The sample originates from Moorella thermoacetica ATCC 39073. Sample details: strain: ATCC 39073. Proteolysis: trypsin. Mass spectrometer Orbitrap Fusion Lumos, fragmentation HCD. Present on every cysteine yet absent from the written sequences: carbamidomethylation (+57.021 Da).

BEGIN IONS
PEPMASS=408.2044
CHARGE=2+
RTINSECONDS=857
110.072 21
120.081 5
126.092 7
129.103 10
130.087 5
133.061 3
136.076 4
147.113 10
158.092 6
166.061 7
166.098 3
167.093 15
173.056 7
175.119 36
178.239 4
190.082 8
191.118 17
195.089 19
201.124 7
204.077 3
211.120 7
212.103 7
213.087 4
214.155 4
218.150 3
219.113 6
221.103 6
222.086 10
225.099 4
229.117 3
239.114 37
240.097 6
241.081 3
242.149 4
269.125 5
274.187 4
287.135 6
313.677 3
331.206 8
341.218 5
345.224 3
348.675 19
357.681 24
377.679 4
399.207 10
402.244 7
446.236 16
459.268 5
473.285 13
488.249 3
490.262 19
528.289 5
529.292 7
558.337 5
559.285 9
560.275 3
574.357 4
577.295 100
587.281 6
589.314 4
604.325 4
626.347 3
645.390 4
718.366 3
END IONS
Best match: THSSVER (95%)
Modified residues: none
Elemental formula: C32H54N12O13
Calculated monoisotopic mass: 814.3933 Da
Matched intensity: 50%
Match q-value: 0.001
Measured neutral mass: 814.394 Da
Peptide ends: one end was not made by the enzyme
Peak identities:
* 110.072 = immonium H
* 158.092 = y1-NH3
* 175.119 = y1
* 201.124 = internal-VE-CO
* 211.120 = a2
* 221.103 = b2-H2O
* 225.099 = internal-HS
* 229.117 = internal-VE
* 239.114 = b2
* 287.135 = y2-NH3
* 348.675 = y6-H2O 2+
* 357.681 = y6 2+
* 490.262 = y4
* 559.285 = y5-H2O
* 577.295 = y5